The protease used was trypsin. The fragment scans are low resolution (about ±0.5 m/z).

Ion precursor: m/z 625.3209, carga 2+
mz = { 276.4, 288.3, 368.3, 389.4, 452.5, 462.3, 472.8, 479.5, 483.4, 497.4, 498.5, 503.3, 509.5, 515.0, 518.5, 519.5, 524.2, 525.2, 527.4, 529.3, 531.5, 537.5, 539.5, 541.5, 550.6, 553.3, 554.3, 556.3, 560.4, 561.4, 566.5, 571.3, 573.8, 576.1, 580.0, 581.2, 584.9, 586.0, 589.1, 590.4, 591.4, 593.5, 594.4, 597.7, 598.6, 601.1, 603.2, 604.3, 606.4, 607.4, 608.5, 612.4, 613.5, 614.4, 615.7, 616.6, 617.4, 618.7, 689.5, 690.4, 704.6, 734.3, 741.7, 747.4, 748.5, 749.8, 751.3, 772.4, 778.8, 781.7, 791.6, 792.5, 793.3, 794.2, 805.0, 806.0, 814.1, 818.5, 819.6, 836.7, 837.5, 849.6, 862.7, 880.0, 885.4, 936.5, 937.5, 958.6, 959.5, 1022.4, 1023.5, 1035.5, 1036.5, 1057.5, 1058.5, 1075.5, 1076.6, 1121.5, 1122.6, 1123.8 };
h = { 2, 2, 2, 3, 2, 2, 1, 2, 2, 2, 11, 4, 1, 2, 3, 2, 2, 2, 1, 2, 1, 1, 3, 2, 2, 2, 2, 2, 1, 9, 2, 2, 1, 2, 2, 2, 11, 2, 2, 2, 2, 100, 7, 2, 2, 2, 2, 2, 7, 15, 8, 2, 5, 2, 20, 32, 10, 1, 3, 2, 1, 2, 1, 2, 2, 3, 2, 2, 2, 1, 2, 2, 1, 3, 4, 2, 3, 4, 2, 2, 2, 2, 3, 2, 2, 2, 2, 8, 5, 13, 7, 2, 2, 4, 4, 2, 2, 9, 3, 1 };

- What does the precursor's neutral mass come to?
  Result 1248.627 Da; calc: (m/z − 1.00728) × 2.

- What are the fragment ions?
  288.3 = y2, 389.4 = y3, 503.3 = y4, 561.4 = b5, 616.6 = precursor-H2O(2+), 689.5 = y5, 818.5 = y6, 819.6 = y6 13C, 1022.4 = y8, 1023.5 = y8 13C, 1057.5 = b9-H2O, 1075.5 = b9, 1076.6 = b9 13C, 1121.5 = y9, 1122.6 = y9 13C

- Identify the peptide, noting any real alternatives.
  KVGM[Oxidation]EWNTIR
Probability: 99%

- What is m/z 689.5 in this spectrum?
  The annotation at m/z 689.5 is y5, which stands for the last 5 residues (WNTIR), charge 1+.

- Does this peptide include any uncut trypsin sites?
  Yes: after K1 (1 in all).